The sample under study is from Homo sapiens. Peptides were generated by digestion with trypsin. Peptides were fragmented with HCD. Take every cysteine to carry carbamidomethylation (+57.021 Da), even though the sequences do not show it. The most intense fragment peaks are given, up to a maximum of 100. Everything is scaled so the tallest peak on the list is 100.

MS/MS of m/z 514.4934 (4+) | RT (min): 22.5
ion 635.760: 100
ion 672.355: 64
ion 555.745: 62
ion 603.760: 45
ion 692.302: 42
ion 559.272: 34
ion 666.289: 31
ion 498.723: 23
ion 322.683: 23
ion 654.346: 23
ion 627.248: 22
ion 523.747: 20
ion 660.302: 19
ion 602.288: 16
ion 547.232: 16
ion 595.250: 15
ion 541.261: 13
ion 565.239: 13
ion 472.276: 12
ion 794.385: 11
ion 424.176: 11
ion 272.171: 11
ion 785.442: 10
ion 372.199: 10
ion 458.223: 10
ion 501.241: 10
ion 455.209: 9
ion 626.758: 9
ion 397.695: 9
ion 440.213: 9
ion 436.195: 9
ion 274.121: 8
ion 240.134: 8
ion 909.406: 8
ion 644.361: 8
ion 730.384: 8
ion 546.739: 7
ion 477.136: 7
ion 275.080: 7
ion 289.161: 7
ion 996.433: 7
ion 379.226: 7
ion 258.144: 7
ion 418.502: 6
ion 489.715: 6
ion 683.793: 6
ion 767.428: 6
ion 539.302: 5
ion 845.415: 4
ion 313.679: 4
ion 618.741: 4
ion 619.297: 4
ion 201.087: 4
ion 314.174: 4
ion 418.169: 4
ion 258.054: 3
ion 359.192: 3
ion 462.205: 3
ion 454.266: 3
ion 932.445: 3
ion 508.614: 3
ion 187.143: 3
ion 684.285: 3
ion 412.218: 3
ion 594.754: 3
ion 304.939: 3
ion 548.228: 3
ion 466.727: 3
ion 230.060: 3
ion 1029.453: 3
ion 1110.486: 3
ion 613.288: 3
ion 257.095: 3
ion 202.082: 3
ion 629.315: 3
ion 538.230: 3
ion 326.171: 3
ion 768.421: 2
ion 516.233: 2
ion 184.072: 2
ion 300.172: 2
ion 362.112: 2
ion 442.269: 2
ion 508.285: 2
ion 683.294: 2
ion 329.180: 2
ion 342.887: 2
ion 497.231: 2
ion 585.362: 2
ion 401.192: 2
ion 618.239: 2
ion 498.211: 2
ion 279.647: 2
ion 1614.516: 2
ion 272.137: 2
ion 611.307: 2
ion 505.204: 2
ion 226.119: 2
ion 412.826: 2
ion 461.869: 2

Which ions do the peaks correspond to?
| m/z | ion |
|---|---|
| 289.161 | y2 |
| 436.195 | y3 |
| 565.239 | y4 |
| 666.289 | y5 |
| 794.385 | y6 |
| 397.695 | y6²⁺ |
| 909.406 | y7 |
| 455.209 | y7²⁺ |
| 996.433 | y8 |
| 498.723 | y8²⁺ |
| 1110.486 | y9 |
| 555.745 | y9²⁺ |
| 635.760 | y10²⁺ |
| 424.176 | y10³⁺ |
| 692.302 | y11²⁺ |
| 461.869 | y11³⁺ |
| 201.087 | b2 |
| 329.180 | b3 |
| 458.223 | b4 |
| 559.272 | b5 |
| 672.355 | b6 |
| 785.442 | b7 |
| 272.137 | y2-NH3 |
| 372.199 | y3-CH4SO |
| 501.241 | y4-CH4SO |
| 547.232 | y4-H2O |
| 274.121 | y4-H2O²⁺ |
| 602.288 | y5-CH4SO |
| 730.384 | y6-CH4SO |
| 845.415 | y7-CH4SO |
| 932.445 | y8-CH4SO |
| 466.727 | y8-CH4SO²⁺ |
| 489.715 | y8-H2O²⁺ |
| 523.747 | y9-CH4SO²⁺ |
| 546.739 | y9-H2O²⁺ |
| 603.760 | y10-CH4SO²⁺ |
| 626.758 | y10-H2O²⁺ |
| 627.248 | y10-NH3²⁺ |
| 660.302 | y11-CH4SO²⁺ |
| 683.294 | y11-H2O²⁺ |
| 683.793 | y11-NH3²⁺ |
| 440.213 | b4-H2O |
| 541.261 | b5-H2O |
| 654.346 | b6-H2O |
| 767.428 | b7-H2O |
| 768.421 | b7-NH3 |
| 644.361 | a6 |
| 184.072 | int(NS-H2O) |
| 202.082 | int(NS) |
| 240.134 | int(EK-H2O) |
| 258.144 | int(EK) |
| 275.080 | int(CN) |
| 359.192 | int(KET) |
| 362.112 | int(CNS) |
| 472.276 | int(KETI) |
| 477.136 | int(CNSD) |
| 462.205 | y11³⁺ isotope |

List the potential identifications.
{"AEKETILCNSDKTEM[Oxidation]NR": 0.99}